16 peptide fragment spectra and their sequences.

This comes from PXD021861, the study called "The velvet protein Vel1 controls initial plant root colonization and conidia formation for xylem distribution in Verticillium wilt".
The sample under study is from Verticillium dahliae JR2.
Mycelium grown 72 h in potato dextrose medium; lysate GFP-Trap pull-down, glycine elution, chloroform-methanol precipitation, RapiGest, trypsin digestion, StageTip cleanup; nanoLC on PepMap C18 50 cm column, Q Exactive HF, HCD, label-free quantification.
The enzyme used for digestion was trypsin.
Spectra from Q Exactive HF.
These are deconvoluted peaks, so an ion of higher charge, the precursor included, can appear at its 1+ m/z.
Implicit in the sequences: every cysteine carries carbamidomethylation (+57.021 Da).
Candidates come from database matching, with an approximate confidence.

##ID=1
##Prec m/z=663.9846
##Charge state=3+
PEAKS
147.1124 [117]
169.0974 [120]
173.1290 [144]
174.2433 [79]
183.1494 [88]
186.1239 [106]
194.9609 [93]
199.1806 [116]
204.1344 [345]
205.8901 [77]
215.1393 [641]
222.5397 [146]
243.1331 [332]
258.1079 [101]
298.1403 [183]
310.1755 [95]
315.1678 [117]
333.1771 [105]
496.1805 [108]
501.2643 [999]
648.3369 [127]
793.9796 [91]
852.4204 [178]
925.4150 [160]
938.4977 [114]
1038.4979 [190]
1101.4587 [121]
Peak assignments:
- y1 +K, 147.1124
- y2 +G, 204.1344
- y3 +E, 333.1771
- y5 +PA, 501.2643
- y6 +F, 648.3369
- y8 +GF, 852.4204
- y9 +W, 1038.4979
- b2 +IE, 243.1331
- y2-H2O, 186.1239
- y3-H2O, 315.1678
- a2, 215.1393
- int PA, 169.0974
- int AEG, 258.1079
- int PAE, 298.1403
Suggested sequence: IETDADHGLWGFFPAEGK
Confidence: 0.90
Other contenders: none close

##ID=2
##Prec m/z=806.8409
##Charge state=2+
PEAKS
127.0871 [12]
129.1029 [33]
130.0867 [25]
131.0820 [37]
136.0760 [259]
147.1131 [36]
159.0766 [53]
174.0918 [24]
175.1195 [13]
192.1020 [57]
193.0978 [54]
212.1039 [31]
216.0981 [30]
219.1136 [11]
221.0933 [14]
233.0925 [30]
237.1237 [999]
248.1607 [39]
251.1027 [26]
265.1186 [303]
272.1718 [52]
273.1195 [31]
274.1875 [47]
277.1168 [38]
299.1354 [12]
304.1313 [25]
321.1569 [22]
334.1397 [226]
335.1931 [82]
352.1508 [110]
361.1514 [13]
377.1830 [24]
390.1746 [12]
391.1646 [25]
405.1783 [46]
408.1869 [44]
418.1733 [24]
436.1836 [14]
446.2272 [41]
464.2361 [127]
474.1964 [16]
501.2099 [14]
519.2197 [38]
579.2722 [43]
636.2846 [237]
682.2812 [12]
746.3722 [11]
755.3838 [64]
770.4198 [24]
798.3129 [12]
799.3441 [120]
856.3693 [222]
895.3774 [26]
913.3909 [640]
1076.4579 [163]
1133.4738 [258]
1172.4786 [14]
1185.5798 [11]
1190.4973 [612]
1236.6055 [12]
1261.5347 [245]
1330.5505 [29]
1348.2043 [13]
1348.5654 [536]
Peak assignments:
- y1 +K, 147.1131
- y2 +T, 248.1607
- y3 +S, 335.1931
- y4 +E, 464.2361
- y6 +GD, 636.2846
- y7 +Y, 799.3441
- y8 +G, 856.3693
- y9 +G, 913.3909
- y10 +Y, 1076.4579
- y11 +G, 1133.4738
- y12 +G, 1190.4973
- y13 +A, 1261.5347
- y14 +S, 1348.5654
- b2 +TY, 265.1186
- b3 +S, 352.1508
- y1-H2O, 129.1029
- y1-NH3, 130.0867
- y4-H2O, 446.2272
- y9-H2O, 895.3774
- y12-H2O, 1172.4786
- y14-H2O, 1330.5505
- b3-H2O, 334.1397
- b4-H2O, 405.1783
- b6-H2O, 519.2197
- b7-H2O, 682.2812
- a2, 237.1237
- int SA-CO, 131.0820
- int SA, 159.0766
- int GY-CO, 193.0978
- int SAG, 216.0981
- int GY, 221.0933
- int YS-H2O, 233.0925
- int YS, 251.1027
- int SAGG, 273.1195
- immonium Y, 136.0760
Suggested sequence: TYSAGGYGGYGDESTK
Confidence: 0.99
Other contenders: none close

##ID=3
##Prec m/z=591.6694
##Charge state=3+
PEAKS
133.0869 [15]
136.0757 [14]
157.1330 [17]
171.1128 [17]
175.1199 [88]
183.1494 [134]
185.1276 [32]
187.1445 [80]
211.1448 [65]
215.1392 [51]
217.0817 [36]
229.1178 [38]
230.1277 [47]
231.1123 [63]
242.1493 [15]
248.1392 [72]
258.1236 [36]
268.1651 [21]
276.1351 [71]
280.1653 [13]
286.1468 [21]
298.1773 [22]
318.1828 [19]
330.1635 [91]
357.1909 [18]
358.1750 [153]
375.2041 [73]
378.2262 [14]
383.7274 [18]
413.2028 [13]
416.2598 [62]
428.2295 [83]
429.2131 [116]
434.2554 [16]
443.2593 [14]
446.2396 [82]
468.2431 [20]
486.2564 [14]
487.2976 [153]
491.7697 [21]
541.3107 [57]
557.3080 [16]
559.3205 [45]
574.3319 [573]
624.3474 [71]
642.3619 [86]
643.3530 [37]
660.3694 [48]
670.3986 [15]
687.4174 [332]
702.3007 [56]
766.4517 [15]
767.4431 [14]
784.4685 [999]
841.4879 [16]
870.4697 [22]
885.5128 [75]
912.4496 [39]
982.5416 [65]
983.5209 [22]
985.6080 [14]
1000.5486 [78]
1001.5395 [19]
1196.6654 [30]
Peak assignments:
- y1 +R, 175.1199
- y3 +LQ, 416.2598
- y4 +A, 487.2976
- y5 +S, 574.3319
- y6 +L, 687.4174
- y7 +P, 784.4685
- y8 +T, 885.5128
- y8^2, 443.2593
- y9 +D, 1000.5486
- y10^2 +L, 557.3080
- b2 +QF, 276.1351
- b3 +V, 375.2041
- b4 +A, 446.2396
- b5 +I, 559.3205
- b6 +T, 660.3694
- y2-NH3, 286.1468
- y6-NH3, 670.3986
- y7-H2O, 766.4517
- y7-NH3, 767.4431
- y7-H2O^2, 383.7274
- y8-H2O^2, 434.2554
- y9-H2O, 982.5416
- y9-NH3, 983.5209
- y9-H2O^2, 491.7697
- y11-H2O, 1196.6654
- b2-H2O, 258.1236
- b3-H2O, 357.1909
- b3-NH3, 358.1750
- b4-H2O, 428.2295
- b4-NH3, 429.2131
- b5-H2O, 541.3107
- b6-H2O, 642.3619
- b6-NH3, 643.3530
- b8-H2O, 870.4697
- a2, 248.1392
- int AI-CO, 157.1330
- int VA, 171.1128
- int PL-CO, 183.1494
- int AI, 185.1276
- int IT-CO, 187.1445
- int PL, 211.1448
- int IT, 215.1392
- int DT, 217.0817
- int LD, 229.1178
- int LQ, 242.1493
- int PLS-H2O, 280.1653
- int PLS, 298.1773
- int FVA, 318.1828
- int TLD, 330.1635
Suggested sequence: QFVAITLDTPLSALQR
Confidence: 0.99
Other contenders: none close

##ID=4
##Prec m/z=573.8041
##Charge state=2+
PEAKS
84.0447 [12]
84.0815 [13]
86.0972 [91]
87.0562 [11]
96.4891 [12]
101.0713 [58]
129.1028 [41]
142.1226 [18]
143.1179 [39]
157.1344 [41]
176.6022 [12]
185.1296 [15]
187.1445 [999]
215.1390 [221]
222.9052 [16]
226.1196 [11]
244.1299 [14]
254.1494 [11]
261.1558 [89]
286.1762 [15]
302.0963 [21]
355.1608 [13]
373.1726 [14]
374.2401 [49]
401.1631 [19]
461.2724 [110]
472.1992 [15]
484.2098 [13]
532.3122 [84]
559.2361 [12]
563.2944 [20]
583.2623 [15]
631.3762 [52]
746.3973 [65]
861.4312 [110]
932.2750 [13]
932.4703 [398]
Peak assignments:
- y2 +NK, 261.1558
- y3 +L, 374.2401
- y4 +S, 461.2724
- y5 +A, 532.3122
- y6 +V, 631.3762
- y7 +D, 746.3973
- y8 +D, 861.4312
- y9 +A, 932.4703
- b2 +TL, 215.1390
- b3 +A, 286.1762
- y1-H2O, 129.1028
- y2-NH3, 244.1299
- a2, 187.1445
- int LA-CO, 157.1344
- int LA, 185.1296
- int ADD, 302.0963
- int DVAS, 373.1726
- immonium K-NH3, 84.0815
- immonium L/I, 86.0972
- immonium N, 87.0562
Suggested sequence: TLADDVASLNK
Confidence: 0.99
Other contenders: none close

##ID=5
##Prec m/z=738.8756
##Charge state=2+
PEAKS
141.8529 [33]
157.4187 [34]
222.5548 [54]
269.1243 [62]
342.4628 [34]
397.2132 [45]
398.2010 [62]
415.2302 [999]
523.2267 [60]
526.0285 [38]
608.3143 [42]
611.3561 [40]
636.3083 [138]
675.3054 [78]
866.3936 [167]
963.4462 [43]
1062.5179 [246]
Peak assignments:
- y4, 415.2302
- y6 +PV, 611.3561
- b5, 523.2267
- b6 +I, 636.3083
- b8 +ET, 866.3936
- b9 +P, 963.4462
- b10 +V, 1062.5179
- y4-NH3, 398.2010
- a6, 608.3143
- int PGN, 269.1243
Suggested sequence: VGDHNIETPVPGNK
Confidence: 0.90
Other contenders: none close

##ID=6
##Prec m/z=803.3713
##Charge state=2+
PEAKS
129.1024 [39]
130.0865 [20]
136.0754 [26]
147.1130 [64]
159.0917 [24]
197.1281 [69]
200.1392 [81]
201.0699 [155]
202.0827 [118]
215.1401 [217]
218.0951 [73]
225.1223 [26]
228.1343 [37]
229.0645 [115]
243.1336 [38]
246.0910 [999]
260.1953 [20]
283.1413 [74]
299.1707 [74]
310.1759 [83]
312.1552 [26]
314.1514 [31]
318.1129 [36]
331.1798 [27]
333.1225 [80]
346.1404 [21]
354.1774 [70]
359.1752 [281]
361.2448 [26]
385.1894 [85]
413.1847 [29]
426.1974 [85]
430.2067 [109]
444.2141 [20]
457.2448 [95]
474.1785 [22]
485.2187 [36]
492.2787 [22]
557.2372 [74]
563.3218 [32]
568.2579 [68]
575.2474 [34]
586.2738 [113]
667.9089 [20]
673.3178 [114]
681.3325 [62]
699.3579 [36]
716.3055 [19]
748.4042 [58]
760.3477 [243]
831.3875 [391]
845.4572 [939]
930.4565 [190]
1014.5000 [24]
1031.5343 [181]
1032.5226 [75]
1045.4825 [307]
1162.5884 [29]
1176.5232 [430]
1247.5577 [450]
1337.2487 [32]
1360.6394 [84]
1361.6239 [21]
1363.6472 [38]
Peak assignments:
- y1 +K, 147.1130
- y2 +Y, 310.1759
- y3 +F, 457.2448
- y5 +SE, 673.3178
- y6 +S, 760.3477
- y7 +A, 831.3875
- y8 +V, 930.4565
- y9 +D, 1045.4825
- y10 +M, 1176.5232
- y11 +A, 1247.5577
- y12 +I, 1360.6394
- b2 +MN, 246.0910
- b3 +I, 359.1752
- b4 +A, 430.2067
- y1-H2O, 129.1024
- y1-NH3, 130.0865
- b2-NH3, 229.0645
- b4-NH3, 413.1847
- a2, 218.0951
- a3, 331.1798
- int NI-CO, 200.1392
- int NI, 228.1343
- int NIA, 299.1707
- int AMD, 318.1129
- int MDV, 346.1404
- immonium Y, 136.0754
Suggested sequence: MNIAMDVASSEFYK
Confidence: 0.99
Other contenders: none close

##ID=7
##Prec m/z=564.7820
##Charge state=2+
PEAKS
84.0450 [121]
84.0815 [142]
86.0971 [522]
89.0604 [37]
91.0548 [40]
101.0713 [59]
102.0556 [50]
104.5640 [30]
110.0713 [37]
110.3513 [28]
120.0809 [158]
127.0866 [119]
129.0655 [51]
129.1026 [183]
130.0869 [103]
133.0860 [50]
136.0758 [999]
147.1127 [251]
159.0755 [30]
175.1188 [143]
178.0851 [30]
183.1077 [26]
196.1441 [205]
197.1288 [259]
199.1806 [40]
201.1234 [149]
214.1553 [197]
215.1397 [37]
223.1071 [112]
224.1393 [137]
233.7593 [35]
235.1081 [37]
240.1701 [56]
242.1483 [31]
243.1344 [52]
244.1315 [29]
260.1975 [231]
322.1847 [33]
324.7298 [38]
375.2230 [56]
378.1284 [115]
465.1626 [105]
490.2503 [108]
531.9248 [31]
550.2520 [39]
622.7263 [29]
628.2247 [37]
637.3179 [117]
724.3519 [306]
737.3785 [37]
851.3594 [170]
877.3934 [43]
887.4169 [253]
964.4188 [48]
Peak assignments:
- y1 +K, 147.1127
- y2 +I, 260.1975
- y3 +D, 375.2230
- y4 +D, 490.2503
- y5 +F, 637.3179
- y6 +S, 724.3519
- y7 +Y, 887.4169
- b2 +QL, 242.1483
- y1-H2O, 129.1026
- y1-NH3, 130.0869
- b2-H2O, 224.1393
- b7-H2O, 851.3594
- a1, 101.0713
- a2, 214.1553
- int SF, 235.1081
- int FDD, 378.1284
- int SFDD, 465.1626
- immonium Q-NH3, 84.0450
- immonium K-NH3, 84.0815
- immonium L/I, 86.0971
- immonium F, 120.0809
- immonium Y, 136.0758
Suggested sequence: QLYSFDDIK
Confidence: 0.99
Other contenders: none close

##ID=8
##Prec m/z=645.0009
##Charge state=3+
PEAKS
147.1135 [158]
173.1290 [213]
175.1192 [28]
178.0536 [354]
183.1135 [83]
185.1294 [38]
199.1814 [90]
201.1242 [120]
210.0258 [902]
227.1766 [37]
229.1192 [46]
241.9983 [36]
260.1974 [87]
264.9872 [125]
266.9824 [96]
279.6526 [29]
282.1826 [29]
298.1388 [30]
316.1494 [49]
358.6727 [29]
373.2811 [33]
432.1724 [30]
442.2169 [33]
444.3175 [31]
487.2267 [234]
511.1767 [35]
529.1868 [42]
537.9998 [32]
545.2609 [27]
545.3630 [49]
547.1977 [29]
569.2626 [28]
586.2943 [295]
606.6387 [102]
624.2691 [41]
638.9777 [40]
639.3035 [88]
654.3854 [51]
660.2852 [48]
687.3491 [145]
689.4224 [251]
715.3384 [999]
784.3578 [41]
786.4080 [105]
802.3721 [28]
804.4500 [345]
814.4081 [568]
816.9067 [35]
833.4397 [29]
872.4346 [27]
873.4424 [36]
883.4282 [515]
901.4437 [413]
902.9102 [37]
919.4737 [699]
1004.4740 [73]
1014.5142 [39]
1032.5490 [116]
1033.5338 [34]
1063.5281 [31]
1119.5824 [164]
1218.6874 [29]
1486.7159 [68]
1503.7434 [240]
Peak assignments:
- y1 +K, 147.1135
- y2 +I, 260.1974
- y3 +L, 373.2811
- y4 +A, 444.3175
- y5 +T, 545.3630
- y7 +GS, 689.4224
- y8 +D, 804.4500
- y9 +D, 919.4737
- y10 +L, 1032.5490
- y11 +S, 1119.5824
- b4, 487.2267
- b5 +V, 586.2943
- b6 +E, 715.3384
- b7 +V, 814.4081
- b8 +S, 901.4437
- b9 +L, 1014.5142
- b5-NH3, 569.2626
- b8-H2O, 883.4282
- b8-H2O^2, 442.2169
- a7, 786.4080
- a8, 873.4424
- int SL-CO, 173.1290
- int SL-H2O, 183.1135
- int AL, 185.1294
- int LI-CO, 199.1814
- int SL, 201.1242
- int LI, 227.1766
- int EV, 229.1192
- int EVS-H2O, 298.1388
- int EVS, 316.1494
Suggested sequence: SRNEVEVSLDDGSTALIK
Confidence: 0.99
Other contenders: none close

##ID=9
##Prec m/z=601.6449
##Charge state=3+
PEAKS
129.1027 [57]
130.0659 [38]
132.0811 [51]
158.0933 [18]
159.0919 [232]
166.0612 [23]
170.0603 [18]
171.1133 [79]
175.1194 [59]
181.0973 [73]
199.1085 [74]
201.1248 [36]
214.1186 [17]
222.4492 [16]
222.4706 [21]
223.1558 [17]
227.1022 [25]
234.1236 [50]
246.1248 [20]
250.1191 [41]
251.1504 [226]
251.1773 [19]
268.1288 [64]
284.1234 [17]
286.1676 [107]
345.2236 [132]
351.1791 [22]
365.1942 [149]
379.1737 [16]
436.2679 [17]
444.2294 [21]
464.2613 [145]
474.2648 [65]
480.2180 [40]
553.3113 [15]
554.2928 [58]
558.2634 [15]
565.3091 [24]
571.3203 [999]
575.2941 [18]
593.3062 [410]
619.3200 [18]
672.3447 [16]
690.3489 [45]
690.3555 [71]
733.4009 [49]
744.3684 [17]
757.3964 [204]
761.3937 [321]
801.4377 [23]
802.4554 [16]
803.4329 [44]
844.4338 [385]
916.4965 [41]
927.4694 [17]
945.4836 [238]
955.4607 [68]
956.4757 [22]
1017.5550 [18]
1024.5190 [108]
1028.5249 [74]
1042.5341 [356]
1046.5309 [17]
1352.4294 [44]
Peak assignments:
- y1 +R, 175.1194
- y3 +GL, 345.2236
- y4 +E, 474.2648
- y5 +P, 571.3203
- y5^2, 286.1676
- y6 +W, 757.3964
- y7 +S, 844.4338
- y8 +T, 945.4836
- y9 +P, 1042.5341
- b2 +LH, 251.1504
- b3 +N, 365.1942
- b4 +V, 464.2613
- b5 +E, 593.3062
- b6 +P, 690.3555
- b7 +A, 761.3937
- b10 +PTS, 1046.5309
- y1-NH3, 158.0933
- y5-H2O, 553.3113
- y5-NH3, 554.2928
- y8-H2O, 927.4694
- y9-H2O, 1024.5190
- b5-H2O, 575.2941
- b6-H2O, 672.3447
- b7-NH3, 744.3684
- b10-H2O, 1028.5249
- a2, 223.1558
- a4, 436.2679
- a5, 565.3091
- a7, 733.4009
- int GL, 171.1133
- int PT-H2O, 181.0973
- int PT, 199.1085
- int NV, 214.1186
- int EP, 227.1022
- int PEG, 284.1234
- int HNV, 351.1791
- int HNVE, 480.2180
- immonium W, 159.0919
Suggested sequence: LHNVEPAPTSWPEGLR
Confidence: 0.99
Other contenders: none close

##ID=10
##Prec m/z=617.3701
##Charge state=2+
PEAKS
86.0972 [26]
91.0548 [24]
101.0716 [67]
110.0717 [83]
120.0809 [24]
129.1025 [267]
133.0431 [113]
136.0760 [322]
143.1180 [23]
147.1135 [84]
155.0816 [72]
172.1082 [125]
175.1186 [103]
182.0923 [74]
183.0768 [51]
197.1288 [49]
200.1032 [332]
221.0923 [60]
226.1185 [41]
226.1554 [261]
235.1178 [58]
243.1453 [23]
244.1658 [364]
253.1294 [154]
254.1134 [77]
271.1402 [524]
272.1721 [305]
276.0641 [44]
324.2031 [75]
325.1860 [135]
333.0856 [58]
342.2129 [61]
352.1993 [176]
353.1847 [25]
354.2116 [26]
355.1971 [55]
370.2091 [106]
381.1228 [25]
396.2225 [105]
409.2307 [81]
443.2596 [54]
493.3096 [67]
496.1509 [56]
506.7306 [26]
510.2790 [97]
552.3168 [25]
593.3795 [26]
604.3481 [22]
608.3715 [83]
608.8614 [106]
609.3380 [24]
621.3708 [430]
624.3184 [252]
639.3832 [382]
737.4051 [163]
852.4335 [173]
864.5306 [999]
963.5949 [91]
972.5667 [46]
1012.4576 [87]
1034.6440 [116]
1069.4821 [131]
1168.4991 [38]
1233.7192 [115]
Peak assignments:
- y1 +K, 147.1135
- y2 +P, 244.1658
- y4 +AQ, 443.2596
- y6 +PV, 639.3832
- y8 +PK, 864.5306
- y9 +V, 963.5949
- y10 +A, 1034.6440
- b2 +QA, 200.1032
- b3 +A, 271.1402
- b4 +V, 370.2091
- y1-H2O, 129.1025
- y2-H2O, 226.1554
- y3-H2O, 354.2116
- y3-NH3, 355.1971
- b2-H2O, 182.0923
- b2-NH3, 183.0768
- b3-H2O, 253.1294
- b3-NH3, 254.1134
- b4-H2O, 352.1993
- b4-NH3, 353.1847
- b10-H2O, 972.5667
- a1, 101.0716
- a2, 172.1082
- a3, 243.1453
- a4, 342.2129
- precursor-NH3^2, 608.8614
- int VP, 197.1288
- int QP, 226.1185
- int PVAQ, 396.2225
- int PKPVAQ, 621.3708
Suggested sequence: QAAVPKPVAQPK
Confidence: 0.99
Other contenders: none close

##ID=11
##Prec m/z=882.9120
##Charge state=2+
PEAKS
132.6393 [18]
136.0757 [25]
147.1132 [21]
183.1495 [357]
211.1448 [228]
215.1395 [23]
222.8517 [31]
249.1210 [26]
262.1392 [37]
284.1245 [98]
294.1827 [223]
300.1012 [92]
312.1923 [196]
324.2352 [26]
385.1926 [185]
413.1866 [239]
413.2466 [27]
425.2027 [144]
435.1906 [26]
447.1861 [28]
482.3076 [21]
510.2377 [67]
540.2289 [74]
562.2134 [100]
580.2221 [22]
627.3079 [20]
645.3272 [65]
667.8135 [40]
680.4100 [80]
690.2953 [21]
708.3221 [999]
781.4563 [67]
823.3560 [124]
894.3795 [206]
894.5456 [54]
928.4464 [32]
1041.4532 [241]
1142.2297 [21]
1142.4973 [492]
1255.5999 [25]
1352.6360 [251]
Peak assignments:
- y1 +K, 147.1132
- y2 +D, 262.1392
- y3 +Y, 425.2027
- y4 +D, 540.2289
- y6 +PA, 708.3221
- y7 +D, 823.3560
- y8 +A, 894.3795
- y9 +F, 1041.4532
- y10 +T, 1142.4973
- y12 +PL, 1352.6360
- b3 +[-17.0265]-QGM, 300.1012
- b4 +L, 413.1866
- b5 +P, 510.2377
- y12-H2O^2, 667.8135
- a4, 385.1926
- int LP-CO, 183.1495
- int LP, 211.1448
- int LT, 215.1395
- int TF, 249.1210
- int ADP, 284.1245
- int PLT-H2O, 294.1827
- int PLT, 312.1923
- int TFAD, 435.1906
- int PADY, 447.1861
- int PADYD, 562.2134
- int PLTFAD, 645.3272
- immonium Y, 136.0757
Suggested sequence: [-17.0265]-QGMLPLTFADPADYDK
Confidence: 0.99
Other contenders: none close

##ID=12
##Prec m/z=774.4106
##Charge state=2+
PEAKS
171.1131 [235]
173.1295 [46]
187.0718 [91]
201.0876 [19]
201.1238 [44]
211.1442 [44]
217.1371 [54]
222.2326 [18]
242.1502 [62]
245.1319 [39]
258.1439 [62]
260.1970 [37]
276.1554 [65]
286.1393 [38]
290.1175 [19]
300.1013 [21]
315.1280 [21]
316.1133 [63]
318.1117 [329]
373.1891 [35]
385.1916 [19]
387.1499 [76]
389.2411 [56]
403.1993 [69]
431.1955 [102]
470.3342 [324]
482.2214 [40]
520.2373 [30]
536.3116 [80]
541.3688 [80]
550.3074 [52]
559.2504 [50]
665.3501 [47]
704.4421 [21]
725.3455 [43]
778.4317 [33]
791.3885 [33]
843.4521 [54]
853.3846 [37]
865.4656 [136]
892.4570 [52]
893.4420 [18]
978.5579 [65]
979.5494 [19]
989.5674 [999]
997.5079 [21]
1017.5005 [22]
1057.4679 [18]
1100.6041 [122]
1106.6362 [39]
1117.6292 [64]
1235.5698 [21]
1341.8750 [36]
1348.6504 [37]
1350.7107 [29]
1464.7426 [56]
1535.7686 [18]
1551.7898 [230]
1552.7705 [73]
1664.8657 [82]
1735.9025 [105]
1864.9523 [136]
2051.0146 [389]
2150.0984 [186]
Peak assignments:
- y2 +LK, 260.1970
- y4 +PL, 470.3342
- y5 +A, 541.3688
- y6 +Y, 704.4421
- y9 +PST, 989.5674
- y10 +Q, 1117.6292
- b2 +AD, 187.0718
- b3 +M, 318.1117
- b4 +L, 431.1955
- b5 +Q, 559.2504
- y10-NH3, 1100.6041
- y10-H2O^2, 550.3074
- b3-H2O, 300.1013
- a3, 290.1175
- a4, 403.1993
- int PL, 211.1442
- int ML-CO, 217.1371
- int LQ, 242.1502
- int ML, 245.1319
- int PST, 286.1393
- int MLQ, 373.1891
- int PSTYA, 520.2373
Suggested sequence: ADMLQPSTYAPLLK
Confidence: 0.99
Other contenders: none close

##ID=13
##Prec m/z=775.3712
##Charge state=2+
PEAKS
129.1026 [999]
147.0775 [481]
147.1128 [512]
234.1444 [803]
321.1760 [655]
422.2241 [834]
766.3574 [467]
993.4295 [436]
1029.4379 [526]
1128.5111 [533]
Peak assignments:
- y1 +K, 147.1128
- y2 +S, 234.1444
- y3 +S, 321.1760
- y4 +T, 422.2241
- b9, 1029.4379
- b10 +V, 1128.5111
- y1-H2O, 129.1026
- precursor-H2O^2, 766.3574
Suggested sequence: EETPRDDSVVTSSK
Confidence: 0.90
Other contenders: none close

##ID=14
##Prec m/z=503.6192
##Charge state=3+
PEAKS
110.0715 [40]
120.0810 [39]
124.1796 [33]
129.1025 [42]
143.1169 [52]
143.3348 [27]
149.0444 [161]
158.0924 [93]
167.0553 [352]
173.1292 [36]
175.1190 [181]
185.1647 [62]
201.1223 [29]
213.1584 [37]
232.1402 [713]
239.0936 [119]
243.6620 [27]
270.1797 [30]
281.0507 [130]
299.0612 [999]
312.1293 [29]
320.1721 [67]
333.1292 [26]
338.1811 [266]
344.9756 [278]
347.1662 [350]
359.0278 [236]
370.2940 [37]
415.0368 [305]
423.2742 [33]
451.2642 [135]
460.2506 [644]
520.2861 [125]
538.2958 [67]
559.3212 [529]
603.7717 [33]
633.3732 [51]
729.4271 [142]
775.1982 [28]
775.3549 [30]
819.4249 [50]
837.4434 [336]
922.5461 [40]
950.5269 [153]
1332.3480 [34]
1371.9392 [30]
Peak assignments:
- y1 +R, 175.1190
- y2 +G, 232.1402
- y3 +D, 347.1662
- y4 +L, 460.2506
- y5 +V, 559.3212
- y7 +GL, 729.4271
- b2 +LS, 201.1223
- b3 +H, 338.1811
- b4 +I, 451.2642
- b5 +S, 538.2958
- b8 +IEG, 837.4434
- b9 +L, 950.5269
- y1-NH3, 158.0924
- b3-H2O, 320.1721
- b5-H2O, 520.2861
- b6-H2O, 633.3732
- b8-H2O, 819.4249
- a2, 173.1292
- int LV-CO, 185.1647
- int LV, 213.1584
- int GLV, 270.1797
- immonium H, 110.0715
Suggested sequence: LSHISIEGLVLDGR
Confidence: 0.99
Other contenders: none close

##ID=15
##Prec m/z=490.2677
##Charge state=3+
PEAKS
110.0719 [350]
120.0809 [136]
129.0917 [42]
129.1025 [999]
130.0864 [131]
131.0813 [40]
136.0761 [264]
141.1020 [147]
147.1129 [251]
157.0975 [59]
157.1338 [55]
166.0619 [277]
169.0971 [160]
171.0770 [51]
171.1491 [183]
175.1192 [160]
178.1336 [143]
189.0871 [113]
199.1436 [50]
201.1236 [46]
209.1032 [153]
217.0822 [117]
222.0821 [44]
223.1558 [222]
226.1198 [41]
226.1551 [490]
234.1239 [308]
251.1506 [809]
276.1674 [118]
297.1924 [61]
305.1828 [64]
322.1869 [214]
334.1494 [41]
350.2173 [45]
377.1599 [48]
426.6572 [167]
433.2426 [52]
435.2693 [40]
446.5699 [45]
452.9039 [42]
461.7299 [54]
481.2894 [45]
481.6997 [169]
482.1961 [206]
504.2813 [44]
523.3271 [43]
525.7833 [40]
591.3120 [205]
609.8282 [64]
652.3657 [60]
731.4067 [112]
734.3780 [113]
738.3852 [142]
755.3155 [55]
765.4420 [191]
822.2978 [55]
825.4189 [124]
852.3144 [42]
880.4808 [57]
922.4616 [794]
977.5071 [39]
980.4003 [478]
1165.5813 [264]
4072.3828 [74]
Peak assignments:
- y1 +K, 147.1129
- y3 +SA, 305.1828
- y4 +Q, 433.2426
- y5 +A, 504.2813
- y6 +S, 591.3120
- y7 +F, 738.3852
- y8 +S, 825.4189
- y9 +P, 922.4616
- y9^2, 461.7299
- y10^2 +K, 525.7833
- y12^2 +AP, 609.8282
- b2 +LH, 251.1506
- b3 +A, 322.1869
- y1-H2O, 129.1025
- y1-NH3, 130.0864
- y2-NH3, 201.1236
- a2, 223.1558
- int APK, 297.1924
- immonium H, 110.0719
- immonium F, 120.0809
Suggested sequence: LHAPKPSFSAQSAK
Confidence: 0.99
Other contenders: none close

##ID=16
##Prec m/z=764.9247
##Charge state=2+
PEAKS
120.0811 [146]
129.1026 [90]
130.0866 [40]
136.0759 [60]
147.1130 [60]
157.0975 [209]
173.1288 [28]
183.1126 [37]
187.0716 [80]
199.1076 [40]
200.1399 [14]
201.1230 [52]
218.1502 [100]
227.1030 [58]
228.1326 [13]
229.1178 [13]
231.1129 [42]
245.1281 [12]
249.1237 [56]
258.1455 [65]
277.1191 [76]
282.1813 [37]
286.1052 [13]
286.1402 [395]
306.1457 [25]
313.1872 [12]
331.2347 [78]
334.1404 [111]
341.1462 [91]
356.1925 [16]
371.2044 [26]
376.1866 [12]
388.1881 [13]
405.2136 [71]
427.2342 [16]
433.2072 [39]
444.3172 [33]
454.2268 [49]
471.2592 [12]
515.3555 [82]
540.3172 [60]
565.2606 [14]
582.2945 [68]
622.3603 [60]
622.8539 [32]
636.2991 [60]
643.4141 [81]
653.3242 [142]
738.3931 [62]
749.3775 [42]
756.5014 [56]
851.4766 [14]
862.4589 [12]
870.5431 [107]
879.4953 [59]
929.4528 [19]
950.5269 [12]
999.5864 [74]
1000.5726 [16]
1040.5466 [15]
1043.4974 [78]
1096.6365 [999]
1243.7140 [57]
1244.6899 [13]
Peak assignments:
- y1 +K, 147.1130
- y2 +A, 218.1502
- y3 +I, 331.2347
- y4 +I, 444.3172
- y5 +A, 515.3555
- y6 +Q, 643.4141
- y7 +L, 756.5014
- y8 +N, 870.5431
- y9 +E, 999.5864
- y10 +P, 1096.6365
- y11 +F, 1243.7140
- y11^2, 622.3603
- b2 +VG, 157.0975
- b3 +E, 286.1402
- b4 +F, 433.2072
- y1-NH3, 130.0866
- y2-H2O, 200.1399
- y2-NH3, 201.1230
- a2, 129.1026
- a3, 258.1455
- a4, 405.2136
- int GE, 187.0716
- int PE-CO, 199.1076
- int PE, 227.1030
- int NL, 228.1326
- int FP, 245.1281
- int EF-CO, 249.1237
- int EF, 277.1191
- int LQA, 313.1872
- int GEF, 334.1404
- int PEN, 341.1462
- int NLQ, 356.1925
- int NLQA, 427.2342
- int PENL, 454.2268
- int PENLQA, 653.3242
- immonium F, 120.0811
Suggested sequence: VGEFPENLQAIIAK
Confidence: 0.99
Other contenders: none close